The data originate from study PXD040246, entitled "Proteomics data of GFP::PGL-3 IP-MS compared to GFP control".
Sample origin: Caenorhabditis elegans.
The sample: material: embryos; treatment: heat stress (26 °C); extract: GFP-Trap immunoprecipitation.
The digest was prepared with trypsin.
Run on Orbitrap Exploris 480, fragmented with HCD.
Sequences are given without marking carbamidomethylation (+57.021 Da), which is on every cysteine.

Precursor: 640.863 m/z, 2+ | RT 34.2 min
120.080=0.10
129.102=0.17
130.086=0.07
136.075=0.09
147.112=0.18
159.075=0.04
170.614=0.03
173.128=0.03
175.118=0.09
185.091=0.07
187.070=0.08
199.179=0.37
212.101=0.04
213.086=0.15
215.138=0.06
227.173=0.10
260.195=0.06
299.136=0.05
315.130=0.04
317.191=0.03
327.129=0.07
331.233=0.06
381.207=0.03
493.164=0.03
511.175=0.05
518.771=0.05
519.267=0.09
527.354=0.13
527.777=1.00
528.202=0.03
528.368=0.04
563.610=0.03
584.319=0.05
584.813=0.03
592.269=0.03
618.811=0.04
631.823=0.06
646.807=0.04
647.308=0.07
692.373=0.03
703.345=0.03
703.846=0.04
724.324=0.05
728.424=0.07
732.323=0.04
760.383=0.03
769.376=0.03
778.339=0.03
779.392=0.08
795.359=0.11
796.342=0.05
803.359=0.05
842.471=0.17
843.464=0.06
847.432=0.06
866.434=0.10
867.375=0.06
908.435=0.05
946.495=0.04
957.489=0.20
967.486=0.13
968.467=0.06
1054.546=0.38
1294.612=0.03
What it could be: {"LLPDNSNPVAIK": "99%"}
PTMs: none | Explained intensity: 62% | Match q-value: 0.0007 | From protein: Importin subunit alpha-1 (ima-1, Q22560) | Position in protein: 441-452 | Taxon: Caenorhabditis elegans | Stretches of unproven order: S6-N7, P8-V9
Peak annotations: y1-H2O = 129.102, y1-NH3 = 130.086, y1 = 147.112, PD-CO internal = 185.091, a2 = 199.179, NP internal = 212.101, PD internal = 213.086, b2 = 227.173, y2 = 260.195, SNP internal = 299.136, PDN internal = 327.129, y3 = 331.233, y10-H2O^2+ = 518.771, y10-NH3^2+ = 519.267, y5 = 527.354, y10^2+ = 527.777, PDNSN internal = 528.202, y11^2+ = 584.319, y7 = 728.424, y8 = 842.471, y9 = 957.489, y10 = 1054.546